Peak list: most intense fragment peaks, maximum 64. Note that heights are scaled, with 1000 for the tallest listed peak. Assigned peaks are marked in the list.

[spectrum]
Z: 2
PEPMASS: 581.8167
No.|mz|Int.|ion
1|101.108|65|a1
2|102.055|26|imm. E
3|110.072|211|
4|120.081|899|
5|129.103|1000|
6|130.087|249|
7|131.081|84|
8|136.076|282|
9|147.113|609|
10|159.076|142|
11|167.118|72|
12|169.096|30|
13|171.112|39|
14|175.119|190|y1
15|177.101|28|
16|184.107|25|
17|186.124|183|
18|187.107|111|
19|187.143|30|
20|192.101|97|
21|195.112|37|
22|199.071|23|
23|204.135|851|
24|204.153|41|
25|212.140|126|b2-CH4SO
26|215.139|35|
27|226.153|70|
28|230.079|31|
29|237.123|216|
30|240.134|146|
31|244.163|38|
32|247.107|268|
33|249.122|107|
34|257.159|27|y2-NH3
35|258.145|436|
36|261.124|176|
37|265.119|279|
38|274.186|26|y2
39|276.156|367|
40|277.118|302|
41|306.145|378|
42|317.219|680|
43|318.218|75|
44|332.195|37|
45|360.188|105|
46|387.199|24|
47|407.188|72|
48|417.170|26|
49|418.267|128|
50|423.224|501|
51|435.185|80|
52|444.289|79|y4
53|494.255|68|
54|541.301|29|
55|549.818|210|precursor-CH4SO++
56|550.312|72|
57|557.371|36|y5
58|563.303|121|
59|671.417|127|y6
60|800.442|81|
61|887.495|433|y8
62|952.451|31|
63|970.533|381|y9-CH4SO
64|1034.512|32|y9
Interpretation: KM[+15.9949]SENLAVVR
P(correct): 0.90
Lower-ranked matches: nothing close
Precursor mass error: +1.1 ppm
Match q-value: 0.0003
Organism: Neurospora crassa
Measured neutral mass: 1161.619 Da

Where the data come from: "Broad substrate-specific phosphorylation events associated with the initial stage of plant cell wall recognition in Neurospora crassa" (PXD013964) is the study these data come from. The specimen is from Neurospora crassa. The study asks how Neurospora crassa changes protein phosphorylation in the first minutes after sensing plant cell wall-related sugars. Sucrose-grown wild-type mycelium was starved briefly, then shifted for 2 min to D-galacturonic acid plus L-rhamnose, D-glucose, D-xylose, cellobiose or glucomannodextrins, or kept for 1 h without carbon, with 4 biological replicates. Global proteome and IMAC-enriched phosphoproteome were measured label-free. Sample conditions: strain: FGSC 2489; genotype: wild type; medium: Vogel's salts, pre-grown on 2% sucrose; treatment: D-galacturonic acid + L-rhamnose; dose: 1 mM each; time: 2 minute. Protease used: trypsin. The instrument was Q Exactive.